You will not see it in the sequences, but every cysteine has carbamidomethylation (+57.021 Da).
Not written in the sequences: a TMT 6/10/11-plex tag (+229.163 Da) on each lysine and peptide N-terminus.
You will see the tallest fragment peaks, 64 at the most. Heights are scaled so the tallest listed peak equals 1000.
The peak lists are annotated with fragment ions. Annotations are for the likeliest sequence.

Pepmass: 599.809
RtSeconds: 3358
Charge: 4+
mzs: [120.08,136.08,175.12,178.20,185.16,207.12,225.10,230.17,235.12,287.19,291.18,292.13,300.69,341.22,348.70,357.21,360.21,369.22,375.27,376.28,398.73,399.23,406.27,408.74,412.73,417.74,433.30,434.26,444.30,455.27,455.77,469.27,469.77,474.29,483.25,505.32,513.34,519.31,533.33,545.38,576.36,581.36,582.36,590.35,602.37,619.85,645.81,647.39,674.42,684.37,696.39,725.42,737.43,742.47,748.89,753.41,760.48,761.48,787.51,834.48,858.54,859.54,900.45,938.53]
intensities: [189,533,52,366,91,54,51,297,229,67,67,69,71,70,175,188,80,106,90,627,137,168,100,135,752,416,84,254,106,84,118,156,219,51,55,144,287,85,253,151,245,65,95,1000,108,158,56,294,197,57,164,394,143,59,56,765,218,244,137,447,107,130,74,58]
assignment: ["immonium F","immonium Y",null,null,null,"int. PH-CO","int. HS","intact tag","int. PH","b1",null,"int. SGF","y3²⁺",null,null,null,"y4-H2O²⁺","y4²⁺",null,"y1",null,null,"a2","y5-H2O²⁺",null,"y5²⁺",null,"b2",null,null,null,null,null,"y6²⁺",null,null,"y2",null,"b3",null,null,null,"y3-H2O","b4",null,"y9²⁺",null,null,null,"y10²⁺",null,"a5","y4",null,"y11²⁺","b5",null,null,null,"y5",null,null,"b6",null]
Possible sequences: {"GFVGYM[Oxidation]EESGFLPHSHK": 0.99}
Mods: oxidation on M6; Chemical formula: C104[13C]8H164N24[15N]2O30S; Explained intensity: 56%; Backbone bonds with an ion: 14 of 16; Species: Mus musculus; Order not fixed by the main ion series: S9-F11
Probable second peptide in the scan: TLHDQLVLAAEK (3+, m/z 599.36): b2 = 444.30; y2 = 505.32; y3 = 576.36; b3 = 581.36; y4 = 647.39; b4 = 696.39; y5 = 760.48; y6 = 859.54

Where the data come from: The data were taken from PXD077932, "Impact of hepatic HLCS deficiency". Material from Mus musculus was analysed. The enzyme used for digestion was trypsin. The instrument in this experiment was Orbitrap Fusion Lumos; ions were fragmented by HCD.